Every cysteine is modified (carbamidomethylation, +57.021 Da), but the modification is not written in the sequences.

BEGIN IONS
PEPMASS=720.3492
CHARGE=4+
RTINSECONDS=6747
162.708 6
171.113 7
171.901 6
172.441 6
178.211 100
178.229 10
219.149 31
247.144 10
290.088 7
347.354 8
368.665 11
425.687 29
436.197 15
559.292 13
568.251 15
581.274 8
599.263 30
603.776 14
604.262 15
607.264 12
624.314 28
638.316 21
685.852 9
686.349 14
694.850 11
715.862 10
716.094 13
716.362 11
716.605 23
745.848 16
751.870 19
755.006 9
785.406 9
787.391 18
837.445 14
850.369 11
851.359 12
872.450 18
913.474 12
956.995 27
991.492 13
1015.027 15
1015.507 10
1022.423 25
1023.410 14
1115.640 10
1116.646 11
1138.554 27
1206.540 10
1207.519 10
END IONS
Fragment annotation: y3 +TCR at 436.20 | y4 +Y at 599.26 | y5²⁺ +H at 368.67 | y7 +GG at 850.37 | y7²⁺ at 425.69 | y9 +GD at 1022.42 | y10²⁺ +L at 568.25 | y11 +A at 1206.54 | y11²⁺ at 603.78 | y14²⁺ +NAV at 745.85 | b9 at 991.49 | b10 +F at 1138.55 | b11²⁺ +H at 638.32 | b12²⁺ +L at 694.85 | b13²⁺ +N at 751.87 | b14²⁺ +A at 787.39 | b16²⁺ +VA at 872.45 | b19²⁺ +LGD at 1015.03 | b12-H2O²⁺ at 685.85 | b12-NH3²⁺ at 686.35 | precursor-H2O⁴⁺ at 715.86 | precursor-NH3⁴⁺ at 716.09 | internal-AV at 171.11
Leading candidate: SSTSPDRIFFHLNAVALGDGGHYTCR
Probability: 99%
Mods: only the fixed ones; Monoisotopic mass: 2877.3617 Da; Error: +2.1 ppm; Matched intensity: 46%; Backbone bonds with an ion: 13 of 25; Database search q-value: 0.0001; Taxon: Macaca mulatta; Measured neutral mass: 2877.368 Da; Residues the ladder does not order: S1-F9, G18-D19, T24-R26

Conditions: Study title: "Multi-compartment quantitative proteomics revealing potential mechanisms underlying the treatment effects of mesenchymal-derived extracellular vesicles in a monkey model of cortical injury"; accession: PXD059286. Taxon: Macaca mulatta. Conditions of this sample: material: depleted plasma; health: cortical injury of primary motor cortex; time: 14 days after injury (before second infusion). Proteins were subjected to digestion with trypsin. Fragmentation by HCD; spectra measured on Orbitrap Fusion Lumos.